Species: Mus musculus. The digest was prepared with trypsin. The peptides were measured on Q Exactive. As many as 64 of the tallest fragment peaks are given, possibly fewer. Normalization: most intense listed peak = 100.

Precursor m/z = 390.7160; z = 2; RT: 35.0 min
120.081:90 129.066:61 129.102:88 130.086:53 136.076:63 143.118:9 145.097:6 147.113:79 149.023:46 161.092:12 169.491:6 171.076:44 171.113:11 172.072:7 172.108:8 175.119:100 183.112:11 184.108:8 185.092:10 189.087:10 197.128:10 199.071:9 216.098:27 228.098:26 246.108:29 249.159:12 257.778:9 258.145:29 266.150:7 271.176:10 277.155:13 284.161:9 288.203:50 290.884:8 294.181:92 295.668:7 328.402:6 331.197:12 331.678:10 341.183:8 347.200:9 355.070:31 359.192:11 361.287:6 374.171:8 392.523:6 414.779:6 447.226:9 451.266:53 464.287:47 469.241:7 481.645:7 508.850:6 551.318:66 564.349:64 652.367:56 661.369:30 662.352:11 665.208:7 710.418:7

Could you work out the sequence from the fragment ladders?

For precursor m/z 390.7160 and charge 2+: neutral mass 779.417 Da.

In the y series, reading runs from the C-terminus and begins at water plus a proton (19.018):
y1 147.113: +128.095 = K
y2 294.181: +147.068 = F
y4 464.287: +170.106 = possibly A + V, or G + L/I (order not shown)
y5 551.318: +87.031 = S
y6 652.367: +101.049 = T
The gap from the last y ion to the whole peptide (MH+) is 128.06, which corresponds to possibly Q, or A + G (order not shown)

From the N-terminus, the b series, with one proton (1.007) as its origin:
b(n) 129.066: +128.059 = possibly Q, or A + G (order not shown)
b(n) 374.171: +245.105 = an open gap
Gap between the last b ion and the whole peptide (MH+, less water): 388.24 = an open gap

Joining the ladders at b 374.171 and y 464.287: 57.03 = G
Joining the ladders at b 374.171 and y 294.181: 113.08 = L/I

Together the steps give [128.059 Da]TSGLFK, with each open stretch written as its mass. Any L could be I.

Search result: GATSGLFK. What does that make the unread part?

128.059 = GA (calculated 128.059)
Total: 779.418 Da calculated, 779.417 Da from the precursor.

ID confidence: near certain, 99%
Peaks accounted for:
- y1 +K, 147.11
- y2 +F, 294.18
- y4 +GL, 464.29
- y5 +S, 551.32
- y6 +T, 652.37
- b2 +GA, 129.07
- b5 +TSG, 374.17
- y1-H2O, 129.10
- y1-NH3, 130.09
- y2-NH3, 277.16
- b6-H2O, 469.24
- internal TSG-H2O, 228.10
- internal TSG, 246.11
- internal SGL, 258.15
- internal TSGL, 359.19
- imm(F), 120.08